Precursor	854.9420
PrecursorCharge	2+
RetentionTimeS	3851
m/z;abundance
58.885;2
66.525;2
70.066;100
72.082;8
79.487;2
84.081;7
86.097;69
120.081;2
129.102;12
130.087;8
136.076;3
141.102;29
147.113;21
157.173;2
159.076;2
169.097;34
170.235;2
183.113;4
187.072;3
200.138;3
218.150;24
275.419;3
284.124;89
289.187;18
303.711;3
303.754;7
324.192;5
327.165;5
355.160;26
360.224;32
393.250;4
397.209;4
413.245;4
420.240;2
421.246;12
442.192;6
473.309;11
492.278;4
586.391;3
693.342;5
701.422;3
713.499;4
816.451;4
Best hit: (-17.03)-QVLPADASQDDLIAAAK
Match confidence: confident, 99%
Modified residues: cyclisation to pyroglutamate on the N-terminus
Formula: C74H121N19O27
Monoisotopic mass: 1707.8679 Da
Mass error: +0.9 ppm
Share of listed intensity explained: 93%
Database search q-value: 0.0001
Protein's organism: Fructobacillus tropaeoli
Observed mass: 1707.869 Da
Order taken from the database: Q1-L3, D6-Q9
Annotation: 70.066 Imm-P; 284.124 int PAD; 86.097 Imm-L/I; 169.097 int PA; 360.224 y4; 141.102 int PA-CO; 355.160 int PADA; 218.150 y2; 147.113 y1; 289.187 y3; 421.246 b4; 129.102 y1-H2O; 473.309 y5; 72.082 Imm-V; 130.087 y1-NH3; 84.081 Imm-K-NH3; 442.192 int PADAS; 324.192 b3; 693.342 y14++; 183.113 a2; 397.209 int LPAD; 393.250 a4; 816.451 y8; 492.278 b5; 200.138 y2-H2O; 586.391 y6; 701.422 y7; 187.072 int AD; 159.076 int AS

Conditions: Sample species: Fructobacillus tropaeoli. Sample details: strain: CRL 2034; material: cell-free extract; medium: MRSf; time: 24 h growth; extract: size-exclusion chromatography selenium peak fraction, trypsin digest. Protease: trypsin. Fragment spectra were generated by HCD and measured on Q Exactive HF.